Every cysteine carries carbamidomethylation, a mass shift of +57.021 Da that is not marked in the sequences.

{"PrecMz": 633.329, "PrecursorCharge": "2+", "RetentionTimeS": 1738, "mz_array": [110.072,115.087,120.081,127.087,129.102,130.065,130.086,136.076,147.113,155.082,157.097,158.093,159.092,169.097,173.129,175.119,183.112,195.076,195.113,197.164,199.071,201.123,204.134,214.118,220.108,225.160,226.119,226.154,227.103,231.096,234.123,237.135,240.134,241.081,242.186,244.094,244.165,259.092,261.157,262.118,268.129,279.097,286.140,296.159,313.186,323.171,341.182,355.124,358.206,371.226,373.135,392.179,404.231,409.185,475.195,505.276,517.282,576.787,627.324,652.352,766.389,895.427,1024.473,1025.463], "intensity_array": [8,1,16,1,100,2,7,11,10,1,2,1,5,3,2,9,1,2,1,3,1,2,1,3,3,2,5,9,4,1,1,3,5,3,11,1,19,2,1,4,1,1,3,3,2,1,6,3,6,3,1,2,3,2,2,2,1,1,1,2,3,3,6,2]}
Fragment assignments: y1 147.113, y2 244.165, y3 358.206, y4 505.276, y6 766.389, y7 895.427, y8 1024.473, y9²⁺ 576.787, b2 242.186, b3 371.226, y1-H2O 129.102, y1-NH3 130.086, y2-H2O 226.154, y3-NH3 341.182, b2-NH3 225.160, int EEN-H2O 355.124, int EEN 373.135, int NFF 409.185, imm. F 120.081
Candidate: LKEENFFNPK - 99%
Theoretical neutral mass: 1264.6452 Da; Explained intensity: 64%; Cleavages seen: 8 of 9; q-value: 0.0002; From protein: Insulin-like growth factor 2 mRNA-binding protein 2 (IGF2BP2, Q9Y6M1); Residues: 496-505; Protein's organism: Homo sapiens; Stretches of unproven order: N5-F6

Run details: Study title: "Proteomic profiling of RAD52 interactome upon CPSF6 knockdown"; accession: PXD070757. Sample organism: Homo sapiens. The sample: strain: HEK293T; material: cells; genotype: control shRNA; treatment: RAD52-FLAG bait; extract: anti-FLAG immunoprecipitation. Proteins were subjected to digestion with trypsin. Acquired on Q Exactive with HCD.